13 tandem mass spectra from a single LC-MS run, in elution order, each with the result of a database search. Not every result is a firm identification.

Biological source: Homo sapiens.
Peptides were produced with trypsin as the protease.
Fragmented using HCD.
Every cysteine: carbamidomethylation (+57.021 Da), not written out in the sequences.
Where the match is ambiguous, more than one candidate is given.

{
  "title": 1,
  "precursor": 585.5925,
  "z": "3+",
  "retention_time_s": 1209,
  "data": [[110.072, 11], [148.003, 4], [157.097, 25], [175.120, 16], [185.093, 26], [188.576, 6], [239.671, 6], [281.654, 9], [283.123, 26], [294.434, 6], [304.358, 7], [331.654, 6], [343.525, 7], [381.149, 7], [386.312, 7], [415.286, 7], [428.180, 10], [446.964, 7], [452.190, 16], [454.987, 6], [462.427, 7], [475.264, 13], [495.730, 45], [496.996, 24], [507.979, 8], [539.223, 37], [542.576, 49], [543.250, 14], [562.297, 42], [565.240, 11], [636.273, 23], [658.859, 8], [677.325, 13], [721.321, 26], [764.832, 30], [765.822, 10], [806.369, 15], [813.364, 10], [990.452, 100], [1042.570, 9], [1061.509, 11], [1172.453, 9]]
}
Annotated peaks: 110.072: H immonium; 157.097: int(PS-CO); 175.120: y(1); 185.093: int(PS); 281.654: y(5)++; 428.180: b(5); 475.264: y(4); 495.730: y(9)++; 542.576: y(16)+++; 562.297: y(5); 565.240: int(PSGGEH); 677.325: y(6); 721.321: y(14)++; 764.832: y(15)++; 806.369: y(7); 813.364: y(16)++; 990.452: y(9)
Interpretation: [Acetyl]-SPSGGEHAPSEDSGKDR [secure]
Error: +3.0 ppm

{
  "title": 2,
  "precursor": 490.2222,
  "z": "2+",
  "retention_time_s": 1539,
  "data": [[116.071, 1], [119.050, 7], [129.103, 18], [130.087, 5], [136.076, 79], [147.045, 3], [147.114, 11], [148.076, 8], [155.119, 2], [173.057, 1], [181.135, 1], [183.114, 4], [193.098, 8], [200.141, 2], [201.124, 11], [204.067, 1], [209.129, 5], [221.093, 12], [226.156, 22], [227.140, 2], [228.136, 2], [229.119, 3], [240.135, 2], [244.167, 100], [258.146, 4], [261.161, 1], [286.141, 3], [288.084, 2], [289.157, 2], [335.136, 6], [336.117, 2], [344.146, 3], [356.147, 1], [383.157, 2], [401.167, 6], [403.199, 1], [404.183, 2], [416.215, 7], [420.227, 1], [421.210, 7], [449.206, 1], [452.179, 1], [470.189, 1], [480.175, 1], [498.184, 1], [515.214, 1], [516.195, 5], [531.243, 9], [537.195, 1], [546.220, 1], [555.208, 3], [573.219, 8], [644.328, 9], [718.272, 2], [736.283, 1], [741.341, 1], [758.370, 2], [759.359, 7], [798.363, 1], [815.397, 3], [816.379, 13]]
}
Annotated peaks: 129.103: y(1)-H2O; 130.087: y(1)-NH3; 136.076: Y immonium; 147.114: y(1); 173.057: int(GN[Deamidated]); 193.098: a(2); 201.124: int(N[Deamidated]L-CO); 221.093: b(2); 226.156: y(2)-H2O; 227.140: y(2)-NH3; 229.119: int(N[Deamidated]L); 244.167: y(2); 286.141: int(GN[Deamidated]L); 288.084: int(DGD); 336.117: b(3); 344.146: int(N[Deamidated]LD); 401.167: int(GN[Deamidated]LD); 416.215: y(4); 421.210: a(4); 449.206: b(4); 531.243: y(5); 546.220: b(5)-H2O; 644.328: y(6); 718.272: b(7)-H2O; 736.283: b(7); 741.341: y(7)-H2O; 759.359: y(7); 798.363: y(8)-H2O; 816.379: y(8)
Interpretation: YGN[Deamidated]LDGDPK [secure]
Error: +0.4 ppm

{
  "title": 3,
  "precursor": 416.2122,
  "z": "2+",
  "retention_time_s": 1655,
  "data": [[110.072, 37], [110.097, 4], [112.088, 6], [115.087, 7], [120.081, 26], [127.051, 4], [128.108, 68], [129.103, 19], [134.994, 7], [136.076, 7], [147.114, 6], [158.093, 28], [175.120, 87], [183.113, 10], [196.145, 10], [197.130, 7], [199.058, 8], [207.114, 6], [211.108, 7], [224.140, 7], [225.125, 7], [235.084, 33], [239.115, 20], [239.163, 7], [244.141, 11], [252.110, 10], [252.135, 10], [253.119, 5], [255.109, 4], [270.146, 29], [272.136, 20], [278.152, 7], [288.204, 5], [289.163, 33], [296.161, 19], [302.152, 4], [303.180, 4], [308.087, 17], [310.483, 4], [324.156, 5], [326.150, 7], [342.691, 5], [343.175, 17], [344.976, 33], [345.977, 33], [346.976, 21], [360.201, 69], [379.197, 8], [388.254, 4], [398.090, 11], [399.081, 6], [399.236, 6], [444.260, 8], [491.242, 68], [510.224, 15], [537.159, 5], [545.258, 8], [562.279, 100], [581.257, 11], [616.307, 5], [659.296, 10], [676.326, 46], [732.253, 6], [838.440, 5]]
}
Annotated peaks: 112.088: R-NH3 immonium; 128.108: a(1); 158.093: y(1)-NH3; 175.120: y(1); 252.135: b(2)-H2O; 253.119: b(2)-NH3; 270.146: b(2); 272.136: y(2)-NH3; 289.163: y(2); 324.156: b(3)-NH3; 343.175: y(3)-NH3; 360.201: y(3); 491.242: y(4); 545.258: y(5)-NH3; 562.279: y(5); 659.296: y(6)-NH3; 676.326: y(6)
Interpretation: [Acetyl]-LNAMANR [secure]
Error: +3.6 ppm

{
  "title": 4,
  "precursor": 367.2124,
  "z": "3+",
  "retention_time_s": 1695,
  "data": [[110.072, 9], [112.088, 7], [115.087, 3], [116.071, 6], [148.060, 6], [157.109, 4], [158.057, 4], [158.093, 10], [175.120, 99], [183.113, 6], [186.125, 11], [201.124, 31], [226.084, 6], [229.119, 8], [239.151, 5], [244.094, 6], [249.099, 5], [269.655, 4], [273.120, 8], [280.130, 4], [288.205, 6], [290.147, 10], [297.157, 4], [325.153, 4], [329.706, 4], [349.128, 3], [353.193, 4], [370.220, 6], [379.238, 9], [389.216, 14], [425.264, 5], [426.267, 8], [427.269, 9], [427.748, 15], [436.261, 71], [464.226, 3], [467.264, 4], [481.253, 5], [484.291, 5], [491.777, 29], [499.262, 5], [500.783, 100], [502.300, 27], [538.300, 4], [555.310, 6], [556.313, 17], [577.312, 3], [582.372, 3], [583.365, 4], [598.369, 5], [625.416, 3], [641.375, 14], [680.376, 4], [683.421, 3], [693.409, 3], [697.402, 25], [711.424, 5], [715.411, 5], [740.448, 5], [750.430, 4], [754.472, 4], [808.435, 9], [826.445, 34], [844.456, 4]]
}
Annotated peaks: 112.088: R-NH3 immonium; 157.109: y(1)-H2O; 158.093: y(1)-NH3; 175.120: y(1); 201.124: a(2); 226.084: int(EN-H2O); 229.119: b(2); 244.094: int(EN); 273.120: y(2)-NH3; 290.147: y(2); 325.153: b(3)-H2O; 329.706: y(5)++; 370.220: int(NVR); 379.238: y(6)++; 389.216: y(3); 427.748: y(7)-NH3++; 436.261: y(7)++; 484.291: y(4)-H2O; 491.777: y(8)-H2O++; 499.262: int(ENVR); 500.783: y(8)++; 502.300: y(4); 641.375: y(5)-NH3; 683.421: a(6); 693.409: b(6)-H2O; 711.424: b(6); 740.448: y(6)-NH3
Interpretation: VENVRLVDR [secure]
Error: +0.7 ppm

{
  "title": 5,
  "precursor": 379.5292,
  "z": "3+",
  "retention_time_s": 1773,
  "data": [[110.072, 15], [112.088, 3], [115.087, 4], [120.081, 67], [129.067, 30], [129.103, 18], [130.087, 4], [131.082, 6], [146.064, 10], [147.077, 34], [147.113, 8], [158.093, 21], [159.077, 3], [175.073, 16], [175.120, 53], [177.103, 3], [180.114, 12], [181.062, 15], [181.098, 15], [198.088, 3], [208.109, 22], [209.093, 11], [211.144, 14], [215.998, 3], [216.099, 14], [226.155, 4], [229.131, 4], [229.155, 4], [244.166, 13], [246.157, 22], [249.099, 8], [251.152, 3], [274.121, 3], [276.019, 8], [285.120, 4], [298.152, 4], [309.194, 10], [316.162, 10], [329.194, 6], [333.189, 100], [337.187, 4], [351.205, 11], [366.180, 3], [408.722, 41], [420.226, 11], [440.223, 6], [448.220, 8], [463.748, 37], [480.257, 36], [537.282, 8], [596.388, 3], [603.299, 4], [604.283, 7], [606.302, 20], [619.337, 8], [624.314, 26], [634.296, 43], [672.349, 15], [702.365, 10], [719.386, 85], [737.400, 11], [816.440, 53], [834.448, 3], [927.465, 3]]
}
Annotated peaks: 112.088: R-NH3 immonium; 120.081: F immonium; 131.082: int(SA-CO); 147.077: a(2); 158.093: y(1)-NH3; 159.077: int(SA); 175.073: b(2); 175.120: y(1); 198.088: int(SQ-H2O); 211.144: int(PL); 216.099: int(SQ); 229.131: y(2)-NH3; 246.157: y(2); 285.120: b(3)-H2O; 316.162: y(3)-NH3; 333.189: y(3); 408.722: y(8)-H2O++; 480.257: y(4); 537.282: y(5); 606.302: y(6)-H2O; 624.314: y(6); 719.386: y(7)-H2O; 737.400: y(7); 816.440: y(8)-H2O; 834.448: y(8)
Interpretation: SSQPLSGFSAR [secure]
Error: +3.1 ppm

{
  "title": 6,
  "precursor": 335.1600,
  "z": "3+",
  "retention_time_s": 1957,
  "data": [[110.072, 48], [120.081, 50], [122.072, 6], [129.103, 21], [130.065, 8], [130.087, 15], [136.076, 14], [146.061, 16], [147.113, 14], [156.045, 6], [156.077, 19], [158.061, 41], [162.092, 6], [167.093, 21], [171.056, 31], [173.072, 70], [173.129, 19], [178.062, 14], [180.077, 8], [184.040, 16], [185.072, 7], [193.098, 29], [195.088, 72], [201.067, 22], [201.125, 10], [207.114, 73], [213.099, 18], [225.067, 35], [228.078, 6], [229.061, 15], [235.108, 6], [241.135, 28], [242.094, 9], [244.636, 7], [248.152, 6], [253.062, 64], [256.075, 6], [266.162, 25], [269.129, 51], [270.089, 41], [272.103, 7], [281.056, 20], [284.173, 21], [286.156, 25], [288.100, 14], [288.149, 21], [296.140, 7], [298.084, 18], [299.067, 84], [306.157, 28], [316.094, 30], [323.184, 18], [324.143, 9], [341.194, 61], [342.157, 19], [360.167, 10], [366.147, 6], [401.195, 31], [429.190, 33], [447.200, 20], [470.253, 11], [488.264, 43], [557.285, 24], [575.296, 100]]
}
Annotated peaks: 110.072: H immonium; 129.103: y(1)-H2O; 130.087: y(1)-NH3; 147.113: y(1); 266.162: y(2)-H2O; 284.173: y(2); 323.184: y(3)-H2O; 341.194: y(3); 429.190: b(7)++
Interpretation: EWISM[Oxidation]GHK [favoured]

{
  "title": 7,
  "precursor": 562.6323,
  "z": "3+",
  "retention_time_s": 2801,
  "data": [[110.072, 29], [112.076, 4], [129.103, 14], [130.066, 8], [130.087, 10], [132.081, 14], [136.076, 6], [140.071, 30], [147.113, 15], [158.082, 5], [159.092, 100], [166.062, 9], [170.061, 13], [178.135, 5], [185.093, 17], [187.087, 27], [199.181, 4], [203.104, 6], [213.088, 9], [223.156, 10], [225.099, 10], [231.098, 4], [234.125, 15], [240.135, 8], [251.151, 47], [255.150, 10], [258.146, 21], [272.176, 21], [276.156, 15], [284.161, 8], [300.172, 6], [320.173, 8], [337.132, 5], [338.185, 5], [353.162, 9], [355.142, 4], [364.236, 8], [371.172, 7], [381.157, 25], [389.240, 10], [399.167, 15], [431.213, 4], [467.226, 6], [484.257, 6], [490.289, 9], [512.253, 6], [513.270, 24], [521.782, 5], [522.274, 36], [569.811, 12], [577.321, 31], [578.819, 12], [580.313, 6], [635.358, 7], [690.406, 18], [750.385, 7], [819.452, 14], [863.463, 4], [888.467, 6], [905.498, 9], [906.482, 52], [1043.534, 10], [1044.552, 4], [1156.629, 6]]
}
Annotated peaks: 110.072: H immonium; 129.103: y(1)-H2O; 130.087: y(1)-NH3; 147.113: y(1); 159.092: W immonium; 203.104: a(2); 213.088: b(2)-H2O; 223.156: int(LH-CO); 225.099: int(HS); 231.098: b(2); 251.151: int(LH); 258.146: y(2)-H2O; 272.176: int(WI-CO); 276.156: y(2); 300.172: int(WI); 320.173: int(LHS-H2O); 338.185: int(LHS); 364.236: int(ILH); 389.240: y(3); 399.167: b(3)-H2O; 431.213: int(Q[Deamidated]IST); 467.226: int(LHSQ[Deamidated]); 490.289: y(4); 512.253: b(4)-H2O; 513.270: y(9)-H2O++; 522.274: y(9)++; 569.811: y(10)-H2O++; 577.321: y(5); 578.819: y(10)++; 635.358: y(11)++; 690.406: y(6); 819.452: y(7); 888.467: y(8)-H2O; 906.482: y(8); 1043.534: y(9); 1156.629: y(10)
Interpretation: ETWILHSQ[Deamidated]ISTIEK [secure]
Error: +4.7 ppm

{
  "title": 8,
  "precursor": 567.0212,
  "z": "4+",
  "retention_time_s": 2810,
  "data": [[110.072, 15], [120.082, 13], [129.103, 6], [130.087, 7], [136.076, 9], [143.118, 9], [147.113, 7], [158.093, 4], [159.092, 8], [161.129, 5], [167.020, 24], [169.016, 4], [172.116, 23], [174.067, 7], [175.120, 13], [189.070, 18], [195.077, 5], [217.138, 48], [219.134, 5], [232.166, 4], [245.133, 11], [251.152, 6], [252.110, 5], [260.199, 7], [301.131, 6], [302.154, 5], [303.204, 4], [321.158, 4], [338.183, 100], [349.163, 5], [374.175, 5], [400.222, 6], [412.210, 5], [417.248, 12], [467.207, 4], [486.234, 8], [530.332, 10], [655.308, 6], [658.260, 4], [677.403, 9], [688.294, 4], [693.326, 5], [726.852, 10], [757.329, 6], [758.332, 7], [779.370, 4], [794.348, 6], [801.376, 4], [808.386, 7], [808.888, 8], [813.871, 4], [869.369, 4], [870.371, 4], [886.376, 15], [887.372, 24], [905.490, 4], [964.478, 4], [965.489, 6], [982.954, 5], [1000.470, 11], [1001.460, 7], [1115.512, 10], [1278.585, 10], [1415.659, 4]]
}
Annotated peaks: 110.072: H immonium; 136.076: Y immonium; 158.093: y(1)-NH3; 159.092: W immonium; 175.120: y(1); 189.070: b(2); 302.154: b(3); 321.158: y(2)-NH3; 338.183: y(2); 349.163: int(PNH); 412.210: y(6)++; 486.234: int(DVN[Deamidated]R); 655.308: y(15)+++; 726.852: y(11)++; 808.386: y(12)++; 808.888: y(12)++ 13C
Interpretation: MGLPNHYWQLSDVN[Deamidated]RDYR [probable] or MGLPNHYWQ[Deamidated]LSDVNRDYR [outside chance]
These differ only in where the modification sits.
Error: +5.5 ppm

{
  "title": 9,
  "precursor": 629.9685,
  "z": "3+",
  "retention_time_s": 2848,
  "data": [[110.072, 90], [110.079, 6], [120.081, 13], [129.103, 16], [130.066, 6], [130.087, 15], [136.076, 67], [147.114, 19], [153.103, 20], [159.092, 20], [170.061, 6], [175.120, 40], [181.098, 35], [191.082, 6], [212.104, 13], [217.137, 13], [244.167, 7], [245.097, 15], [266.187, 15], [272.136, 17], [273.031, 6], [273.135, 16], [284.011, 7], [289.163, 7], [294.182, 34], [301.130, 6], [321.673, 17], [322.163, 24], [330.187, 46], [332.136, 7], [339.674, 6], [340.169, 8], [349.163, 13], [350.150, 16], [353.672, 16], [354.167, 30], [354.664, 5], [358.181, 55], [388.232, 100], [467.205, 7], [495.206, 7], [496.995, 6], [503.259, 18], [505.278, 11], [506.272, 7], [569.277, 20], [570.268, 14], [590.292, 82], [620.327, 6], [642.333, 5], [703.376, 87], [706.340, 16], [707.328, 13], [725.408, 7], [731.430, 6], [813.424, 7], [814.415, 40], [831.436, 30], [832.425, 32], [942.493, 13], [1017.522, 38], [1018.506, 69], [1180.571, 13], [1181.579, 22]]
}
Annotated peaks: 110.072: H immonium; 136.076: Y immonium; 159.092: W immonium; 175.120: y(1); 212.104: int(PN); 272.136: y(2)-NH3; 273.135: int(HY-CO); 289.163: y(2); 301.130: int(HY); 349.163: int(PNH); 350.150: int(YW); 354.664: b(6)++; 388.232: y(3); 503.259: y(4); 590.292: y(5); 703.376: y(6); 813.424: y(7)-H2O; 814.415: y(7)-NH3; 831.436: y(7); 1017.522: y(8); 1180.571: y(9)
Interpretation: [Acetyl]-M[Oxidation]GLPNHYWQLSDVNR [secure]
Error: +5.5 ppm

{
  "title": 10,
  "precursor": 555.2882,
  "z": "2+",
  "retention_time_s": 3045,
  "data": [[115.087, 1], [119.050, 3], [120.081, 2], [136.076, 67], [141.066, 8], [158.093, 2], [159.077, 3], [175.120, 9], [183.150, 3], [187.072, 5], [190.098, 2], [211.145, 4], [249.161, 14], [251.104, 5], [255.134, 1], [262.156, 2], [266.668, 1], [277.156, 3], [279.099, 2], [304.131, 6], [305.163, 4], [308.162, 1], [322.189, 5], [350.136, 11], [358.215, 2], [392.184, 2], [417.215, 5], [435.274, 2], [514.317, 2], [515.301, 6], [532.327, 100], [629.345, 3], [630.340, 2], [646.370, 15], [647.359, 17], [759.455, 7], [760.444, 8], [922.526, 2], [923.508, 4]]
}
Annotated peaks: 120.081: F immonium; 136.076: Y immonium; 158.093: y(1)-NH3; 159.077: a(2); 175.120: y(1); 183.150: int(PL-CO); 187.072: b(2); 211.145: int(PL); 249.161: int(YL-CO); 251.104: int(DY-CO); 266.668: y(4)++; 277.156: int(YL); 279.099: int(DY); 305.163: y(2)-NH3; 322.189: y(2); 350.136: b(3); 358.215: int(PLF); 392.184: int(DYL); 435.274: y(3); 514.317: y(4)-H2O; 515.301: y(4)-NH3; 532.327: y(4); 647.359: y(5); 760.444: y(6); 923.508: y(7)
Interpretation: ADYLN[Deamidated]PLFR [secure]
Error: +5.9 ppm

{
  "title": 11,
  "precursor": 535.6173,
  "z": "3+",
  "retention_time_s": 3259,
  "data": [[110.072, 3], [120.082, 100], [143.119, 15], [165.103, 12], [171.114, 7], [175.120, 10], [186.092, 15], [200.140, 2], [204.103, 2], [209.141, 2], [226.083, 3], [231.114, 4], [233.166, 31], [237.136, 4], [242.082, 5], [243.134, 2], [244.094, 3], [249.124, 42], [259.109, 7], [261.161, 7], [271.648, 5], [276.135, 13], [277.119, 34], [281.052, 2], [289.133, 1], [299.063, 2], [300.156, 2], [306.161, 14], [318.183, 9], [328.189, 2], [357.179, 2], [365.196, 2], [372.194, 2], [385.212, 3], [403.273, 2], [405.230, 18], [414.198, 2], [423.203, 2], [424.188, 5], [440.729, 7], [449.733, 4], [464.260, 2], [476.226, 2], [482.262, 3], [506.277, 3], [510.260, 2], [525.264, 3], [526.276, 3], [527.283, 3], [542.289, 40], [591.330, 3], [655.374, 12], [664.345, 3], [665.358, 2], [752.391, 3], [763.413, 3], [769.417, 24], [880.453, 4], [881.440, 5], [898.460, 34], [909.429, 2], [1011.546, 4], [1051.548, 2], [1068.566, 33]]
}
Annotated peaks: 110.072: H immonium; 120.082: F immonium; 143.119: int(IG-CO); 171.114: int(IG); 175.120: y(1); 209.141: int(HV-CO); 226.083: int(EN-H2O); 233.166: int(FI-CO); 237.136: int(HV); 243.134: int(IE); 244.094: int(EN); 259.109: b(2)-NH3; 261.161: int(FI); 271.648: y(4)++; 276.135: b(2); 289.133: y(2)-NH3; 300.156: int(GIE); 306.161: y(2); 318.183: int(FIG); 328.189: y(5)++; 357.179: int(IEN); 365.196: int(NIH); 385.212: y(6)++; 405.230: y(3); 414.198: int(GIEN); 423.203: b(3); 440.729: y(7)-H2O++; 449.733: y(7)++; 464.260: int(NIHV); 506.277: y(8)++; 525.264: y(4)-NH3; 526.276: y(9)-NH3++; 542.289: y(4); 591.330: y(10)++; 655.374: y(5); 752.391: y(6)-NH3; 769.417: y(6); 880.453: y(7)-H2O; 881.440: y(7)-NH3; 898.460: y(7); 1011.546: y(8); 1051.548: y(9)-NH3; 1068.566: y(9)
Interpretation: FQFIGIENIHVMR with an M+1 precursor [uncertain] or FQ[Deamidated]FIGIENIHVMR [outside chance]
The 1 Da shift has two readings: isotope or deamidation.

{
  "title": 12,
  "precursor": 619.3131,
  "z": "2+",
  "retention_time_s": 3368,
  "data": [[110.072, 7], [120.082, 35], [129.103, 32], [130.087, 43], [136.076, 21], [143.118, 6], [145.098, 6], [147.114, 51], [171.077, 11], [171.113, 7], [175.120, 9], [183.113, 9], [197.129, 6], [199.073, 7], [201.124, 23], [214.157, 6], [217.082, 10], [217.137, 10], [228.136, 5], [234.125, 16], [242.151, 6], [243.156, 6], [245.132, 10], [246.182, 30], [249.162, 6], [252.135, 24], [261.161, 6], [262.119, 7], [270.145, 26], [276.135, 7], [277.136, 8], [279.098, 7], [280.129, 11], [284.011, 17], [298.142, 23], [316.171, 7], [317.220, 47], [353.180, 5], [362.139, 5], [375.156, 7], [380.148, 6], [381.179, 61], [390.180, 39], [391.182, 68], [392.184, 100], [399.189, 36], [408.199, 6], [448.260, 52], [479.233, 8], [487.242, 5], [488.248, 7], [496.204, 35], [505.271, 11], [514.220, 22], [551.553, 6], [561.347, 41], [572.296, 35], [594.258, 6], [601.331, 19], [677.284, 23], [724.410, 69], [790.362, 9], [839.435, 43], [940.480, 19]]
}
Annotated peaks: 129.103: y(1)-H2O; 130.087: y(1)-NH3; 136.076: Y immonium; 143.118: int(AV-CO); 147.114: y(1); 171.077: a(2); 171.113: int(AV); 183.113: int(VT-H2O); 199.073: b(2); 201.124: int(VT); 217.082: int(TD); 217.137: int(LM-CO); 245.132: int(LM); 246.182: y(2); 270.145: a(3); 279.098: int(DY); 280.129: b(3)-H2O; 298.142: b(3); 316.171: int(LMA); 317.220: y(3); 362.139: int(TDY-H2O); 380.148: int(TDY); 381.179: b(4)-H2O; 392.184: int(DYL); 399.189: b(4); 408.199: int(YLM); 448.260: y(4); 479.233: int(YLMA); 496.204: b(5)-H2O; 514.220: b(5); 561.347: y(5); 677.284: b(6); 724.410: y(6); 790.362: b(7); 839.435: y(7); 940.480: y(8)
Interpretation: [Gln->pyro-Glu]-QSVTDYLMAVK [secure]
Error: +4.5 ppm

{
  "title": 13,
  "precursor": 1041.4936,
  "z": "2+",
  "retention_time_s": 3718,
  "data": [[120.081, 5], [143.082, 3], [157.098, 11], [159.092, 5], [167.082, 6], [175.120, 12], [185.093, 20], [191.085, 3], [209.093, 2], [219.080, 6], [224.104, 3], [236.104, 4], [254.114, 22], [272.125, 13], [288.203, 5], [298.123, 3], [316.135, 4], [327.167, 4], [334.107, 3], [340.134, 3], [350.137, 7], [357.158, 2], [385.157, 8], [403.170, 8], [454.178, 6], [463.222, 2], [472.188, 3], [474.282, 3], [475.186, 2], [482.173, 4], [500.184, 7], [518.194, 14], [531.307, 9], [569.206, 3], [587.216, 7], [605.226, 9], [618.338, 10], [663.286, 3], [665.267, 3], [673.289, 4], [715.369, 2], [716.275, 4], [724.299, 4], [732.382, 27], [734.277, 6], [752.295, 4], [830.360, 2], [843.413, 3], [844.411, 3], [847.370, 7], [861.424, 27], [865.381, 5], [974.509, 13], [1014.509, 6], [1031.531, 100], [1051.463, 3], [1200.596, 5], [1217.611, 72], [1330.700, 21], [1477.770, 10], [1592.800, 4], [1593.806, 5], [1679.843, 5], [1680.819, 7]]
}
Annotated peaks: 120.081: F immonium; 157.098: a(2); 159.092: W immonium; 167.082: b(2)-H2O; 175.120: y(1); 185.093: b(2); 191.085: int(SM-CO); 219.080: int(SM); 254.114: b(3)-H2O; 272.125: b(3); 288.203: y(2); 298.123: int(PSM-H2O); 316.135: int(PSM); 334.107: int(MSD); 350.137: int(SDF); 385.157: b(4)-H2O; 403.170: b(4); 463.222: int(SDFL); 472.188: b(5)-H2O; 474.282: y(3); 518.194: int(PSMSD); 531.307: y(4); 587.216: b(6)-H2O; 605.226: b(6); 618.338: y(5); 665.267: int(PSMSDF); 724.299: a(7); 732.382: y(6); 734.277: b(7)-H2O; 752.295: b(7); 843.413: y(7)-H2O; 847.370: b(8)-H2O; 861.424: y(7); 865.381: b(8); 974.509: y(8); 1014.509: y(9)-NH3; 1031.531: y(9); 1051.463: b(9); 1200.596: y(10)-NH3; 1217.611: y(10); 1330.700: y(11); 1477.770: y(12); 1592.800: y(13); 1593.806: y(13) 13C
Interpretation: SPSMSDFLWGLENSGWLR [secure]
Error: +2.4 ppm